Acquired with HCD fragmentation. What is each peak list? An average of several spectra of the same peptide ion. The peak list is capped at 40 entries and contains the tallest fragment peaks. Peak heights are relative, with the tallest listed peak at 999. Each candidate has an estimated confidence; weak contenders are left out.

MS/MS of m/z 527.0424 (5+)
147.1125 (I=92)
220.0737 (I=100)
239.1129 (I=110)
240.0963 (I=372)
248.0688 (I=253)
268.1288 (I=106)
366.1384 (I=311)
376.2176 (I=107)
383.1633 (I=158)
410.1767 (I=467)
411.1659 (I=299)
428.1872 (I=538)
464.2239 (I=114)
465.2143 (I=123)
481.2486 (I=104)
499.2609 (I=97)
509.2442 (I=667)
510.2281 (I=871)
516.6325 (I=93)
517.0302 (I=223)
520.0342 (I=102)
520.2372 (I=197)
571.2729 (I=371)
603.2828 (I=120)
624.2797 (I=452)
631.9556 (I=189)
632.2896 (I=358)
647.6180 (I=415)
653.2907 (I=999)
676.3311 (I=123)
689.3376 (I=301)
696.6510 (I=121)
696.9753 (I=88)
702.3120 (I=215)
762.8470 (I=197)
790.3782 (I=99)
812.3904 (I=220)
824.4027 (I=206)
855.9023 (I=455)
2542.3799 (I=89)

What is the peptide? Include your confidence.
QQGNVFSC(+57.02)SVM(+15.99)HEALHNHYTQK, probability 0.98

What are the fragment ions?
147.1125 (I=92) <y1>
220.0737 (I=100) <internal SC(+57.02)-CO>
239.1129 (I=110) <b2-H2O>
240.0963 (I=372) <b2-NH3>
248.0688 (I=253) <internal SC(+57.02)>
268.1288 (I=106) <?>
366.1384 (I=311) <?>
376.2176 (I=107) <y3>
383.1633 (I=158) <?>
410.1767 (I=467) <b4-H2O>
411.1659 (I=299) <b4-NH3>
428.1872 (I=538) <b4>
464.2239 (I=114) <y7++>
465.2143 (I=123) <?>
481.2486 (I=104) <?>
499.2609 (I=97) <?>
509.2442 (I=667) <b5-H2O>
510.2281 (I=871) <b5-NH3>
516.6325 (I=93) <?>
517.0302 (I=223) <?>
520.0342 (I=102) <?>
520.2372 (I=197) <?>
571.2729 (I=371) <?>
603.2828 (I=120) <?>
624.2797 (I=452) <y15+++>
631.9556 (I=189) <?>
632.2896 (I=358) <?>
647.6180 (I=415) <?>
653.2907 (I=999) <y16+++>
676.3311 (I=123) <y5>
689.3376 (I=301) <y11++>
696.6510 (I=121) <?>
696.9753 (I=88) <?>
702.3120 (I=215) <y17+++>
762.8470 (I=197) <y12++>
790.3782 (I=99) <y6>
812.3904 (I=220) <y13++>
824.4027 (I=206) <?>
855.9023 (I=455) <y14++>
2542.3799 (I=89) <?>

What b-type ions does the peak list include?
b4.